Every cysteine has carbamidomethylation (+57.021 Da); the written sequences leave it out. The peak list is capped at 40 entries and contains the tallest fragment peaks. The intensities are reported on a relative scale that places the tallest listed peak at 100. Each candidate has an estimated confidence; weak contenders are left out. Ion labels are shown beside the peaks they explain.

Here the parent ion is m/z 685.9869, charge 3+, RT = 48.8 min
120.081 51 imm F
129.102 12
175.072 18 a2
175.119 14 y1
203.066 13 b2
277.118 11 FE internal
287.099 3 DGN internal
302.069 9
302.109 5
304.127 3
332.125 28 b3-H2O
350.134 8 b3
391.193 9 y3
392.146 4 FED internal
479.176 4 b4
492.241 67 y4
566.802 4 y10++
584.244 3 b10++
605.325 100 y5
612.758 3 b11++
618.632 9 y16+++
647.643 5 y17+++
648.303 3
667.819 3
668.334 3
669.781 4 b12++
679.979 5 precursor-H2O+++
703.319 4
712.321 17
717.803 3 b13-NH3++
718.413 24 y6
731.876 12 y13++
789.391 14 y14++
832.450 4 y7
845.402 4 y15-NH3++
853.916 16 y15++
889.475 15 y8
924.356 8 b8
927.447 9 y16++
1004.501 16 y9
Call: DSFEDKSDKDGNIITSER (99%)
Calculated mass: 2054.9393 Da | Error: -0.2 ppm | Precursor neutral mass: 2054.939 Da | Residues whose order the peaks leave open: K6-D8, S16-E17

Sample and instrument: Conditions of this sample: organism: Liquorilactobacillus hordei; strain: TMW 1.1822; material: whole culture cells; treatment: none (single culture); time: 10 hour; medium: water kefir medium. Proteins were subjected to digestion with trypsin. Precursors were fragmented using HCD; instrument: Q Exactive HF.